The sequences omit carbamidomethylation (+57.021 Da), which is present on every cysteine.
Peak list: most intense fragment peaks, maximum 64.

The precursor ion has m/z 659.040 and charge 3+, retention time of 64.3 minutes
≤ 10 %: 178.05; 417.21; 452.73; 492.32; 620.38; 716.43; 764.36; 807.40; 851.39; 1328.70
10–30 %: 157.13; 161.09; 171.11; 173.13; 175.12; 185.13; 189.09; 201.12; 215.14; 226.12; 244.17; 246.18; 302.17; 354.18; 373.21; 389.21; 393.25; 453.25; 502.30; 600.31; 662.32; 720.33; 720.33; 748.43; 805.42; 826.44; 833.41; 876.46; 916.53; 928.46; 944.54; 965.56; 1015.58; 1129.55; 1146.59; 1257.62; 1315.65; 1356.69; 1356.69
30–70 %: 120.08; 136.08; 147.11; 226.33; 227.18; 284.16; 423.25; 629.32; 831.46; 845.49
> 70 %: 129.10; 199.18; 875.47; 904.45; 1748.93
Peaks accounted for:
| m/z | ion |
|---|---|
| 147.11 | y1 +K |
| 246.18 | y2 +V |
| 393.25 | y3 +F |
| 492.32 | y4 +V |
| 620.38 | y5 +Q |
| 748.43 | y6 +Q |
| 845.49 | y7 +P |
| 423.25 | y7^2 |
| 916.53 | y8 +A |
| 826.44 | y14^2 |
| 1748.93 | y15 +P |
| 227.18 | b2 +IL |
| 129.10 | y1-H2O |
| 199.18 | a2 |
| 354.18 | int(PQQ) |
| 453.25 | int(PQQV) |
| 600.31 | int(PQQVF) |
| 720.33 | int(PSYRDT) |
| 120.08 | immonium F |
| 136.08 | immonium Y |
Top candidate: ILPSYRDTIAPQQVFVK (0.99)
Modified residues: none; Elemental formula: C92H147N23O25; Calculated monoisotopic mass: 1974.0938 Da; Explained intensity: 45%; Source protein: Protein associated with LIN7 2, MAGUK p55 family member (Pals2, B5DFE0); Location: 231-247; Species: Rattus norvegicus; Observed mass: 1974.098 Da; Order taken from the database: S4-I9

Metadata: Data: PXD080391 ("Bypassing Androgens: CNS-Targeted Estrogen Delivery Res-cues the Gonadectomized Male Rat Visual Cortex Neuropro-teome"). Source species: Rattus norvegicus. Sample details: strain: Brown Norway; material: visual cortex; treatment: orchiectomy. Protease for the digest: trypsin. Instrument: Orbitrap Exploris 480.